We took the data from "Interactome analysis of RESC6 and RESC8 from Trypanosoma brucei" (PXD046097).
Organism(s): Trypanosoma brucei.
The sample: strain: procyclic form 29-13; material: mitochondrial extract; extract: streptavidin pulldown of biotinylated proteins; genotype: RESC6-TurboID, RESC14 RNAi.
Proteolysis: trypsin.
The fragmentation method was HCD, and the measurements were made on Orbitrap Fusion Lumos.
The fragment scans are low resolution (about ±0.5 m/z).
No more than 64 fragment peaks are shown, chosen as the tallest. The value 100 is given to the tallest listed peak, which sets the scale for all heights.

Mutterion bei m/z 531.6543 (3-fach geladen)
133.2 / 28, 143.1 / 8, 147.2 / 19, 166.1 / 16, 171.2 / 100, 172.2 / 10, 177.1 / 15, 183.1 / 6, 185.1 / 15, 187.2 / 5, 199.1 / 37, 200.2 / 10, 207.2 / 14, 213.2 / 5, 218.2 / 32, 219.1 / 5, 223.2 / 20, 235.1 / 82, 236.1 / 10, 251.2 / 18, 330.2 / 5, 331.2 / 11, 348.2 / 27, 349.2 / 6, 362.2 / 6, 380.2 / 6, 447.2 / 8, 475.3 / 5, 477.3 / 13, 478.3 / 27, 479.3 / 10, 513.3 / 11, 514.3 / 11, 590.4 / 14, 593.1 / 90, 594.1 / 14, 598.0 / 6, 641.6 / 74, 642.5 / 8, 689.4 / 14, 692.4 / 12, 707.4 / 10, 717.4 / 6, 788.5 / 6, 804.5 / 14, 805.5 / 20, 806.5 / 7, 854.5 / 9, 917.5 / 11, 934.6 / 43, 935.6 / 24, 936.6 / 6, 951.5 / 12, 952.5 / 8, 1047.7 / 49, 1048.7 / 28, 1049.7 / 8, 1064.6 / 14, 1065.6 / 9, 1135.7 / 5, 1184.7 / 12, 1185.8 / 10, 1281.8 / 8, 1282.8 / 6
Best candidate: VVIPHIELVDFLAK
Probability: 99%
Runners-up: none found
Mods: none
Explained intensity: 57%
Bond coverage: 11 of 13
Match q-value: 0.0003
From protein: Cytochrome c oxidase subunit V, putative (Tb09.160.1820, Q38FK9)
Protein positions: 130-143
Residues the ladder does not order: V9-D10
Assigned peaks: 171.2 is a2, 593.1 is y10 2+, 641.6 is y11 2+, 1047.7 is y9, 934.6 is y8, 199.1 is b2, 218.2 is y2, 1048.7 is y9 M+1, 478.3 is y4, 935.6 is y8 M+1, 805.5 is y7, 147.2 is y1, 166.1 is y3 2+, 1184.7 is y10, 692.4 is y6, 331.2 is y3, 917.5 is y8-NH3, 479.3 is y4 M+1, 1185.8 is y10 M+1, 1281.8 is y11, 806.5 is y7 M+1, 1282.8 is y11 M+1, 788.5 is b7, 330.2 is b6 2+